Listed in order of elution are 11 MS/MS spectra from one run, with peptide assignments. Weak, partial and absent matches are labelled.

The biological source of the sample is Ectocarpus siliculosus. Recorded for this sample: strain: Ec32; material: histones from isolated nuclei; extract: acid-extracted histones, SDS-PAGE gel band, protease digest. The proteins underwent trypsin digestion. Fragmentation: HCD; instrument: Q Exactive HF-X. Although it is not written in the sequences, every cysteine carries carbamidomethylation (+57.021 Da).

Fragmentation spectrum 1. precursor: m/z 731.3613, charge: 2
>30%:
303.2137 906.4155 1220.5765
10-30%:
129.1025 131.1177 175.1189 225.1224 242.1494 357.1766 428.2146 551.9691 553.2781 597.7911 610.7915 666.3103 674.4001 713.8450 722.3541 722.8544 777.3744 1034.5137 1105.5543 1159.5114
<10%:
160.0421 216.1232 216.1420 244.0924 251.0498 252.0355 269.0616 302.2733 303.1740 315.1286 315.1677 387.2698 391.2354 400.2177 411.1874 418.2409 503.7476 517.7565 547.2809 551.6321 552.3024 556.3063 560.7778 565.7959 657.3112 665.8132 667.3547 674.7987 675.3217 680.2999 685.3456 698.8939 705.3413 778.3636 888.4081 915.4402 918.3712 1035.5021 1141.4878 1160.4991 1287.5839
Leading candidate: LQDAKETEEDKR - 99%
Formula: C59H100N18O25
Organism: Ectocarpus siliculosus
Fragment assignments: y1 = 175.1189, b2-NH3 = 225.1224, b2 = 242.1494, internal QD = 244.0924, y2 = 303.2137, internal QDA = 315.1286, internal DAK = 315.1677, b3 = 357.1766, a4 = 400.2177, b4-NH3 = 411.1874, y3 = 418.2409, b4 = 428.2146, y8++ = 517.7565, y4 = 547.2809, y9++ = 553.2781, b5 = 556.3063, y10++ = 610.7915, y11-H2O++ = 665.8132, y11-NH3++ = 666.3103, b6 = 685.3456, precursor-H2O++ = 722.3541, precursor-NH3++ = 722.8544, y6 = 777.3744, y7-H2O = 888.4081, y7 = 906.4155, b8 = 915.4402, y8 = 1034.5137, y9 = 1105.5543, b10 = 1159.5114, y10 = 1220.5765

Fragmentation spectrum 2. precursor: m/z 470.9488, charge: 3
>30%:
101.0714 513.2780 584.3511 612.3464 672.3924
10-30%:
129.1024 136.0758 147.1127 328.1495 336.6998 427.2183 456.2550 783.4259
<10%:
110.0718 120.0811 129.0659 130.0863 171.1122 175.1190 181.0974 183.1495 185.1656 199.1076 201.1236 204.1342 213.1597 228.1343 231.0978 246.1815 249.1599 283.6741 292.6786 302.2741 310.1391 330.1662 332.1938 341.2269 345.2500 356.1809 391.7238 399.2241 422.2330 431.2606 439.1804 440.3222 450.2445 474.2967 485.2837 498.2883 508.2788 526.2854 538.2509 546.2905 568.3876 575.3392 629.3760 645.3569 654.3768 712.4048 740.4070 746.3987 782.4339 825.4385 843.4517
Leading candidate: KVIVQPTVDVQGK - 90%
Formula: C63H111N17O19
Organism: Ectocarpus siliculosus
Fragment assignments: immonium Q = 101.0714, y1-H2O = 129.1024, y1-NH3 = 130.0863, y1 = 147.1127, y2 = 204.1342, y3 = 332.1938, y8++ = 422.2330, y4 = 431.2606, b4 = 440.3222, y5 = 546.2905, b5 = 568.3876, y6 = 645.3569, y7 = 746.3987, y8-H2O = 825.4385, y8 = 843.4517

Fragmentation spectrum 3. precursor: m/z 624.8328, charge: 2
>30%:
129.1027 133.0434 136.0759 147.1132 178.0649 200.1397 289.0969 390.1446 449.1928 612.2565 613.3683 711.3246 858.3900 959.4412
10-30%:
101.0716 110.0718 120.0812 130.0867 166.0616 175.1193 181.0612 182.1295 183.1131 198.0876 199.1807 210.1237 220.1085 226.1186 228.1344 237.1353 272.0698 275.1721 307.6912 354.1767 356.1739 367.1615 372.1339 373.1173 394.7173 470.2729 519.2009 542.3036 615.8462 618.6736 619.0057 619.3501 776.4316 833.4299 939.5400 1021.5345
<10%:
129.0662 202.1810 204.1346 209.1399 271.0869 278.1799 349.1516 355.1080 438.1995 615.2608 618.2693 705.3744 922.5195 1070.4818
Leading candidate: QVSSAYPQIAGK - 99%
Formula: C55H89N15O18
Organism: Ectocarpus siliculosus
Fragment assignments: a1 = 101.0716, y1-H2O = 129.1027, y1-NH3 = 130.0867, immonium Y = 136.0759, y1 = 147.1132, a2 = 200.1397, y2 = 204.1346, b2-H2O = 210.1237, b2 = 228.1344, y3 = 275.1721, y6 = 613.3683, y7 = 776.4316, y10 = 1021.5345
Probable second peptide in the scan: RVGGATYQVPVEVRPSR/3 at m/z 624.35, with y1 = 175.1193, b6 = 542.3036, b7 = 705.3744, b8 = 833.4299, y8 = 939.5400

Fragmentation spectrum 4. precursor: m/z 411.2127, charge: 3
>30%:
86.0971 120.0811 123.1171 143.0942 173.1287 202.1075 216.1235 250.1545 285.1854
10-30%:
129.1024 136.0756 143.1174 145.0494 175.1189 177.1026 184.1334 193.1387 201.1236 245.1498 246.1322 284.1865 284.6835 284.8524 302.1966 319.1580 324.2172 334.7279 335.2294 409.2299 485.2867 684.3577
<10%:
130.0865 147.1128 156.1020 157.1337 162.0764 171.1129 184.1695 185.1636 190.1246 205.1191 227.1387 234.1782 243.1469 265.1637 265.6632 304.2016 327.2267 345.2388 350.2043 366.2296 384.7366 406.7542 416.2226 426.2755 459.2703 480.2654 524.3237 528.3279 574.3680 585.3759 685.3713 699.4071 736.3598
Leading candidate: SLM(ox)SLGFAPHR - 99%
Formula: C54H86N16O15S
Organism: Ectocarpus siliculosus
Fragment assignments: immonium L/I = 86.0971, immonium F = 120.0811, a2 = 173.1287, y1 = 175.1189, b2 = 201.1236, y3++ = 205.1191, y3 = 409.2299, y4 = 480.2654, y6 = 684.3577

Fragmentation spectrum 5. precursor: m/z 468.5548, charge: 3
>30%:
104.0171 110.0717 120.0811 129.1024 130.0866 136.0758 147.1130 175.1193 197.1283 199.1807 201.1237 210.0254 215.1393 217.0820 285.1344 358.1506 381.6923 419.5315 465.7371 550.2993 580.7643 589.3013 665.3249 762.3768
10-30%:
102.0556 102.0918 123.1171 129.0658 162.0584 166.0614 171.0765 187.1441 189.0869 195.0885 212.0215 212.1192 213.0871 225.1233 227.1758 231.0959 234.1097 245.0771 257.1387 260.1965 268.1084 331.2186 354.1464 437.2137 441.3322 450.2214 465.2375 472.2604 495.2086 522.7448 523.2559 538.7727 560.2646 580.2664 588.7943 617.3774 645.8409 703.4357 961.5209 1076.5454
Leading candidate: FHYGHPDIFDR - 99%
Formula: C66H86N18O17
Organism: Ectocarpus siliculosus
Fragment assignments: immonium H = 110.0717, immonium F = 120.0811, immonium Y = 136.0758, y1 = 175.1193, a2 = 257.1387, b2 = 285.1344, internal HYG = 358.1506, y6++ = 381.6923, y10+++ = 419.5315, y3 = 437.2137, y7++ = 450.2214, internal HYGH = 495.2086, y4 = 550.2993, y9++ = 560.2646, y5 = 665.3249, y6 = 762.3768

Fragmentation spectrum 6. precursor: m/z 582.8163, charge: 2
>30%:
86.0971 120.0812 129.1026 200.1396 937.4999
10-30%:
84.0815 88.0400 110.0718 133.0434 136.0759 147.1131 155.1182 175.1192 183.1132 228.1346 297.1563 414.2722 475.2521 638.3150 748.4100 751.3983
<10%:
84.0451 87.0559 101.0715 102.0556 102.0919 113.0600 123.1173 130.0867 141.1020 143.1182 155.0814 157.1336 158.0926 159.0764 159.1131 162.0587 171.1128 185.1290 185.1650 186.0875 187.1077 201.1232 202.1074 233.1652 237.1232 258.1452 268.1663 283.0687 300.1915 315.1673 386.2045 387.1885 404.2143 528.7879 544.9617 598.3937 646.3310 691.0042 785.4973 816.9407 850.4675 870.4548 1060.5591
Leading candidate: NISVLYAQEK - 99%
Formula: C52H85N13O17
Organism: Ectocarpus siliculosus
Fragment assignments: immonium E-H2O = 84.0451, immonium K-NH3 = 84.0815, immonium L/I = 86.0971, a1 = 87.0559, immonium Q = 101.0715, immonium E = 102.0556, y1-H2O = 129.1026, y1-NH3 = 130.0867, immonium Y = 136.0759, y1 = 147.1131, internal SV-CO = 159.1131, internal IS-H2O = 183.1132, internal SV = 187.1077, a2 = 200.1396, internal IS = 201.1232, b2 = 228.1346, y2-H2O = 258.1452, b3-H2O = 297.1563, internal ISV = 300.1915, b3 = 315.1673, y3-H2O = 386.2045, y3-NH3 = 387.1885, y3 = 404.2143, y4 = 475.2521, y5 = 638.3150, y6 = 751.3983, y7 = 850.4675, y8 = 937.4999

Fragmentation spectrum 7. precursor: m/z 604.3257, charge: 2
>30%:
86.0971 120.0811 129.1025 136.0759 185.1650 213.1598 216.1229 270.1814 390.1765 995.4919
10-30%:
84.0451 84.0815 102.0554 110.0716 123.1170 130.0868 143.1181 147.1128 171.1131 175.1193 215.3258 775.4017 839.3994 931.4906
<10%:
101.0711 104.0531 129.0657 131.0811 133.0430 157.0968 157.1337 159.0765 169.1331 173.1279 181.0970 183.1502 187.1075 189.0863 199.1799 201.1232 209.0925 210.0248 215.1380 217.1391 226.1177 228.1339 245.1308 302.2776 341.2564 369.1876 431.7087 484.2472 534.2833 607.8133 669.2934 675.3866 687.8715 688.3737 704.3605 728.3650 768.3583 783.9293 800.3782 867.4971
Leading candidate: VIGVAVM(ox)M(ox)LDK - 99%
Formula: C52H94N12O16S2
Organism: Ectocarpus siliculosus
Fragment assignments: immonium K-NH3 = 84.0815, immonium L/I = 86.0971, immonium M = 104.0531, y1-H2O = 129.1025, y1-NH3 = 130.0868, y1 = 147.1128, a2 = 185.1650, b2 = 213.1598, internal GVA = 228.1339, b3 = 270.1814, y5 = 669.2934, y6-CH4SO = 704.3605, y6 = 768.3583, y7-CH4SO = 775.4017, y7 = 839.3994, y9-CH4SO = 931.4906, y9 = 995.4919

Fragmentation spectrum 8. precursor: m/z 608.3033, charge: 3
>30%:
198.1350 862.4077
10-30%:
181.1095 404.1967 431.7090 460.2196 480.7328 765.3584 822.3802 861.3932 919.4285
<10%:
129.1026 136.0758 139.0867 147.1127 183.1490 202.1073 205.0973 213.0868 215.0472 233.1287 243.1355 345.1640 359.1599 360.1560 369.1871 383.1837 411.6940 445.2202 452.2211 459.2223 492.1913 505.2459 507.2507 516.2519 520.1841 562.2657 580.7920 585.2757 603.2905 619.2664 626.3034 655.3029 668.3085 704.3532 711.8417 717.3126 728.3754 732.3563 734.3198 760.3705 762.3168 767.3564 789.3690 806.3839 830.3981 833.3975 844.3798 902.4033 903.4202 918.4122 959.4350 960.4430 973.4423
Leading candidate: FGVPLGYGGPHAAFM(ox)ASK - 90%
Formula: C85H123N21O22S
Organism: Ectocarpus siliculosus
Fragment assignments: y1-H2O = 129.1026, immonium Y = 136.0758, y1 = 147.1127, b2 = 205.0973, y4 = 452.2211, y15+++ = 507.2507, y13++ = 655.3029, y14++ = 711.8417, y15-CH4SO++ = 728.3754, y15++ = 760.3705, y8-NH3 = 861.3932

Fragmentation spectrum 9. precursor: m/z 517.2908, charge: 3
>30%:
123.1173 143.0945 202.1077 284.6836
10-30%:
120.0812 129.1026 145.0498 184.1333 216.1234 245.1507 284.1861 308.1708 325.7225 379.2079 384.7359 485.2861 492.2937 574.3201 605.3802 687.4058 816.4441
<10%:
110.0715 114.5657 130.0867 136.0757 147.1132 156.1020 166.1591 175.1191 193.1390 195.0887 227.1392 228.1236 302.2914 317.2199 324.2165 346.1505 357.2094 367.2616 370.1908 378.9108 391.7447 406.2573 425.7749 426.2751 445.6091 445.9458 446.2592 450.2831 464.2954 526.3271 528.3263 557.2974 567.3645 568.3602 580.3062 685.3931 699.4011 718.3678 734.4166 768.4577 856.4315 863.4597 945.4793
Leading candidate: GHLAILEELQEGLK - 99%
Formula: C69H116N18O22
Organism: Ectocarpus siliculosus
Fragment assignments: immonium H = 110.0715, y1-H2O = 129.1026, y1-NH3 = 130.0867, y1 = 147.1132, b2 = 195.0887, b3 = 308.1708, y3 = 317.2199, b4 = 379.2079, y4 = 446.2592, a5 = 464.2954, b5 = 492.2937, y5-NH3 = 557.2974, y5 = 574.3201, b6 = 605.3802, y6 = 687.4058, b7 = 734.4166, y7 = 816.4441, b8 = 863.4597, y8 = 945.4793

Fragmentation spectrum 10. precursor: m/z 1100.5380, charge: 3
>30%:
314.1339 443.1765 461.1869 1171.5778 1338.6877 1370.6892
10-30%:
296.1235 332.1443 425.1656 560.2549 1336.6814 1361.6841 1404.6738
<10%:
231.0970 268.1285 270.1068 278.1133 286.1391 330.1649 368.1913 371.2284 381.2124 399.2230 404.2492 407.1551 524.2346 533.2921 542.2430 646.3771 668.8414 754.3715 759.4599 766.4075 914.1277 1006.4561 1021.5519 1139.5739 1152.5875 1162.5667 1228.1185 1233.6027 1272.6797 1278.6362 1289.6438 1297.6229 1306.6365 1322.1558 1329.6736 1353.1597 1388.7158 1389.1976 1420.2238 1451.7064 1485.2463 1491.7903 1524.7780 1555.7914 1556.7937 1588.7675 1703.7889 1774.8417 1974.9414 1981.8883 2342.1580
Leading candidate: (ac)-STTEVPSTLPGNVSLADHDPAM(ox)FDLIEKEK - 99%
Formula: C143H227N35O52S
Organism: Ectocarpus siliculosus
Fragment assignments: b2 = 231.0970, internal PST-H2O = 268.1285, internal PST = 286.1391, b3-H2O = 314.1339, internal TEV = 330.1649, b3 = 332.1443, internal PGNV = 368.1913, y6-H2O++ = 371.2284, internal PSTL = 399.2230, y3 = 404.2492, b4-H2O = 443.1765, b4 = 461.1869, y4 = 533.2921, b5-H2O = 542.2430, b5 = 560.2549, y5 = 646.3771, y11++ = 668.8414, y6 = 759.4599, y8 = 1021.5519, y21-CH4SO++ = 1139.5739, y21-H2O++ = 1162.5667, y21++ = 1171.5778, y22++ = 1228.1185, y11-CH4SO = 1272.6797, y23++ = 1278.6362, y24++ = 1322.1558, y11 = 1336.6814, y25-H2O++ = 1361.6841, y25++ = 1370.6892, y26++ = 1420.2238, y12 = 1451.7064, y13 = 1588.7675, y14 = 1703.7889, y15 = 1774.8417, y17 = 1974.9414

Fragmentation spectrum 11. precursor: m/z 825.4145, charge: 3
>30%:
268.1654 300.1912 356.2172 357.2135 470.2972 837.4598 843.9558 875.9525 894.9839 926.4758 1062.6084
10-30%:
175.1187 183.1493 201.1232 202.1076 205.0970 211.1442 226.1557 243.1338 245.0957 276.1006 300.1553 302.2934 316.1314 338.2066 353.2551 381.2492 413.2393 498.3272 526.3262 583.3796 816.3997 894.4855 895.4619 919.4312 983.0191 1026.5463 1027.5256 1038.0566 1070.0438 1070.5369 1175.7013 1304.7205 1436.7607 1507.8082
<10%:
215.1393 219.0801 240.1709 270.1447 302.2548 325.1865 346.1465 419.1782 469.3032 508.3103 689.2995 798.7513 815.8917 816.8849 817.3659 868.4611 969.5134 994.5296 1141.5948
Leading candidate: FGMSSLTPM(ox)AMELPKPTIFFGR - 50% or FGMSSLTPMAM(ox)ELPKPTIFFGR - 45%
Organism: Ectocarpus siliculosus
Fragment assignments (best match): y1 = 175.1187, b2 = 205.0970, internal GMS = 276.1006, internal PM(ox)A = 316.1314, internal PM(ox)AMEL = 689.2995, y7 = 837.4598, y15-CH4SO++ = 843.9558, y15++ = 875.9525, y16++ = 926.4758, y17++ = 983.0191, y19-CH4SO++ = 1038.0566, y9 = 1062.6084, y19++ = 1070.0438, y19++ 13C = 1070.5369, y10 = 1175.7013